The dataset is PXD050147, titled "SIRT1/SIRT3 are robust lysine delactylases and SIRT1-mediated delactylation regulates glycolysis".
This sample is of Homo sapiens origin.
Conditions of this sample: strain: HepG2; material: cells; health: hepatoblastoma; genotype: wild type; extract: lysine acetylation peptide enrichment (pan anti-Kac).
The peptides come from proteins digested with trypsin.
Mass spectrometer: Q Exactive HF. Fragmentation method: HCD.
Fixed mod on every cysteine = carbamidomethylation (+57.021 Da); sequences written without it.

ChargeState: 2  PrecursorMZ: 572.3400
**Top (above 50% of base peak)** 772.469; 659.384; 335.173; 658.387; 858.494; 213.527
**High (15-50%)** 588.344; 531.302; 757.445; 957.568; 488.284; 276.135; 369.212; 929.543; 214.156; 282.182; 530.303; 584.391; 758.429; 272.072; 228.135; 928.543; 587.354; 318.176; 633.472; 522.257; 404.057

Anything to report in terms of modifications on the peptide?
Yes, this peptide has acetylation on K8.

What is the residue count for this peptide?
Length: 11 residues.

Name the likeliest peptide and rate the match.
SVVTVAVK[Acetyl]GNK (prob. 98%)

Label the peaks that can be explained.
y3 = 318.176, b4-H2O = 369.212, y4 = 488.284, y5 = 587.354, y6 = 658.387, y7 = 757.445, y8 = 858.494, y9 = 957.568